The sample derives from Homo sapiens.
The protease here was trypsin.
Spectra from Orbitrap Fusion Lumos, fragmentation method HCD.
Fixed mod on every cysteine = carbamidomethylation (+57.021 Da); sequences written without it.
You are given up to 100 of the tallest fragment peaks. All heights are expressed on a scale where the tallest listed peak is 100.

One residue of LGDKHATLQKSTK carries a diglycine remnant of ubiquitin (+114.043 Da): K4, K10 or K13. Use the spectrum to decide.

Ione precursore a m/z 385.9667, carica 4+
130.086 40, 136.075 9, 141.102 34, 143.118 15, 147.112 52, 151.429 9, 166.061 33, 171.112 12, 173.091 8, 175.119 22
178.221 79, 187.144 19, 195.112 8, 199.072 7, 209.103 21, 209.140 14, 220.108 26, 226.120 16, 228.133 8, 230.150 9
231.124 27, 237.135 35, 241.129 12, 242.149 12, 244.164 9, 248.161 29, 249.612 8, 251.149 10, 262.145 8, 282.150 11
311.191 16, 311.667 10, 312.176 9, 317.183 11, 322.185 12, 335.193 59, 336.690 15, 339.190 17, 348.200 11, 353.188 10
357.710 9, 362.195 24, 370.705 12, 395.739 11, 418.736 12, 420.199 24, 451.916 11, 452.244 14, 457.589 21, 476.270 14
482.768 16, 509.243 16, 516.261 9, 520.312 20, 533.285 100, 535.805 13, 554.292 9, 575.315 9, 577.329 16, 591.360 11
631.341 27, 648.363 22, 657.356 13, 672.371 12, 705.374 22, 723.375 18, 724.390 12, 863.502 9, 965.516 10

On the basis of y1 at 147.112, y2 at 248.161 and y3 at 335.193, the site that fits is K10, not K13. Checked against b7^2+ at 362.195, y4 at 577.329 and b7 at 723.375: K10 fits, no fit for K4. Localized to K10: LGDKHATLQK(gg)STK.

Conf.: 99%
Fragment ions: y1-17 = 130.086; a2 = 143.118; y1 = 147.112; b2 = 171.112; y2-18 = 230.150; y2 = 248.161; b6^2+ = 311.667; y3-18 = 317.183; y3 = 335.193; b7-18^2+ = 353.188; b7^2+ = 362.195; b8^2+ = 418.736; y11^3+ = 457.589; b9^2+ = 482.768; b5-18 = 533.285; y4 = 577.329; b7-18 = 705.374; b7 = 723.375